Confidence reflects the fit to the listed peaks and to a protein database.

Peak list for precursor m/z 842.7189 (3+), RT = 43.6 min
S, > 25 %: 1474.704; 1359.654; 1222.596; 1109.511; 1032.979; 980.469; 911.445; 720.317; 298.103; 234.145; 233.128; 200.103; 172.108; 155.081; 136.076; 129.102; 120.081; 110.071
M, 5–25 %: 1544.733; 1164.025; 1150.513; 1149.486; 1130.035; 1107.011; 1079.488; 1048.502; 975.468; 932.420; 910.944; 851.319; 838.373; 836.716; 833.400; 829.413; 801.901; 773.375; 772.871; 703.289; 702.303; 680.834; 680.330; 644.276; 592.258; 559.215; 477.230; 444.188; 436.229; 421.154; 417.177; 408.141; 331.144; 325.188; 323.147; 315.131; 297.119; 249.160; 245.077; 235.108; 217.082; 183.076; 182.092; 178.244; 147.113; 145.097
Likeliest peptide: QADFDEYIGQHIEFIQDNESK
P(correct): 99%
PTMs: none; Chemical formula: C111H160N28O40; Calculated mass: 2525.1347 Da; Matched intensity: 77%; Bond coverage: 17 of 20; Order not shown by the fragments: Q1-A2, G9-Q10, N18-E19
Fragment annotation: F immonium at 120.081 | y9 at 1109.511 | y10 at 1222.596 | y2 at 234.145 | y17^2+ at 1032.979 | y1-H2O at 129.102 | y6 at 720.317 | H immonium at 110.071 | a2 at 172.108 | y15^2+ iso1 at 911.445 | Y immonium at 136.076 | y11 at 1359.654 | y8 at 980.469 | b2 at 200.103 | b3-NH3 at 298.103 | y14^2+ at 829.413 | b10-H2O at 1149.486 | y4 at 477.230 | y5 at 592.258 | y13^2+ iso1 at 773.375 | y15^2+ at 910.944 | b3-H2O at 297.119 | y7 at 833.400 | y13 at 1544.733 | y13^2+ at 772.871 | y1 at 147.113 | y16^2+ at 975.468 | b5-H2O at 559.215 | p-H2O^3+ at 836.716 | int. DE at 245.077 | b3 at 315.131 | int. DEY at 408.141 | b2-NH3 at 183.076 | y19^2+ at 1164.025 | y6-NH3 at 703.289 | b4-H2O at 444.188 | y11^2+ iso1 at 680.834 | int. IGQH at 436.229 | int. GQH at 323.147 | int. ES at 217.082 | y11^2+ at 680.330 | b2-H2O at 182.092 | b7-H2O at 851.319 | y6-H2O at 702.303 | b14-H2O^2+ at 838.373

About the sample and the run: Biological source: Prevotella intermedia ATCC 25611 = DSM 20706. Sample details: strain: ATCC 25611. The proteins were cleaved with trypsin. For these measurements the instrument was Orbitrap Fusion Lumos and fragmentation was done by HCD.